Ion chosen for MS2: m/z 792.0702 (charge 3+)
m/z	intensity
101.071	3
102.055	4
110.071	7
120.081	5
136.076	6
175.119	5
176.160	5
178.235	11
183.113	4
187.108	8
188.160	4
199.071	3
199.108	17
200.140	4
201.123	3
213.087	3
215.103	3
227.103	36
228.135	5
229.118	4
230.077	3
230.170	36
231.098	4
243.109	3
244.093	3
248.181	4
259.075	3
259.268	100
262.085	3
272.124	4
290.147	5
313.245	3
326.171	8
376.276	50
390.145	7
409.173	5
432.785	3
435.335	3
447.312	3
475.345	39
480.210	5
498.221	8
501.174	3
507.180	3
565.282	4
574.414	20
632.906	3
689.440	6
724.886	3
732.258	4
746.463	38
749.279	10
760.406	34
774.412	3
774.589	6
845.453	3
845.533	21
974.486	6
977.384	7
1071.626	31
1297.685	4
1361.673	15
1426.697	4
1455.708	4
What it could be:
#1 TEEM[+15.9949]NQIDVQVPEVGDVVK[+229.1629] (almost certain)
Theoretical neutral mass: 2373.1936 Da
Error: -2.1 ppm
Matched intensity: 46%
Backbone bonds with an ion: 11 of 18
Protein: Small ribosomal subunit protein bS1 homolog (ypfD, P38494)
Residues: 2-20
Precursor neutral mass: 2373.189 Da
Order taken from the database: T1-E2, E3-M4, N5-Q6, I7-D8, V9-V11, P12-E13
Matched peaks: 376.276 y1 | 475.345 y2 | 746.463 y5 | 230.170 cleaved tag | 1071.626 y8 | 845.533 y6 | 574.414 y3 | 749.279 b6 | 498.221 int(PEVGD) | 326.171 int(VPE) | 390.145 int(M[+15.9949]NQ) | 977.384 b8 | 689.440 y4 | 272.124 int(VGD) | 732.258 b6-NH3 | 102.055 E immonium | 231.098 b2 | 101.071 Q immonium | 507.180 b4 | 213.087 b2-H2O

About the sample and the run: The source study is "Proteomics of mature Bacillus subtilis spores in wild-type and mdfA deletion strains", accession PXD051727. Taxon: Bacillus subtilis PY79. The digest was prepared with trypsin. Data acquired on Orbitrap Fusion.